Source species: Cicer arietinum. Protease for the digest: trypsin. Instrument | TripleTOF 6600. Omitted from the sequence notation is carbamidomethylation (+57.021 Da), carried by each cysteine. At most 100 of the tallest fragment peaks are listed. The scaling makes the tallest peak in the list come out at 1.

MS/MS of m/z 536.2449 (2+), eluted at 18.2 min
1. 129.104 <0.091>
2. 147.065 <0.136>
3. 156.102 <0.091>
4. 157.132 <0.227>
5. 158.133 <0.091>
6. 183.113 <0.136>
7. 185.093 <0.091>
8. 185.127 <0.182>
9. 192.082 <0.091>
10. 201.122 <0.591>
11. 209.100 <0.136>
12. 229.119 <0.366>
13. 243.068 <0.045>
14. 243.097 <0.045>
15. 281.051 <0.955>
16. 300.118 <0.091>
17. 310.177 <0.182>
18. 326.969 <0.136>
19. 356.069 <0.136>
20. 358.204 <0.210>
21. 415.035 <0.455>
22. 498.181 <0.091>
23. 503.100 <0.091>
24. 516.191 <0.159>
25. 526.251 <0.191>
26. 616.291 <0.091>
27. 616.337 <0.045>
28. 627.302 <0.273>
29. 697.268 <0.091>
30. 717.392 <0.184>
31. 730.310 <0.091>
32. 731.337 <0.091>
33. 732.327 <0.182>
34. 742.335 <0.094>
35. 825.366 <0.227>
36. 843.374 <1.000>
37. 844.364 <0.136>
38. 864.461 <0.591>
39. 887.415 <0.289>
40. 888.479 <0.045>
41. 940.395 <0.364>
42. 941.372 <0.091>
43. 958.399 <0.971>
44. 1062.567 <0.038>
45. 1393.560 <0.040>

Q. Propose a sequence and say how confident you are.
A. IDTDTTDYK [high, 99%]

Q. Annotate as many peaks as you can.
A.
y1-H2O	129.10
a2	201.12
b2	229.12
y2	310.18
y4	526.25
y5	627.30
y6	742.34
y7-H2O	825.37
y7	843.37
y8-H2O	940.40
y8-NH3	941.37
y8	958.40

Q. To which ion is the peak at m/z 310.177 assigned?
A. The peak at m/z 310.177 is the ion y2, which here means the last 2 residues (YK), charge 1+.

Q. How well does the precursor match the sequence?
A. Compared with the calculated m/z (536.2457), the error amounts to -1.4 ppm.

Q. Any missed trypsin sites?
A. None present.

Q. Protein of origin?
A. Uncharacterized protein At2g17340-like (LOC101494363, A0A1S2XW13), residues 81 to 89.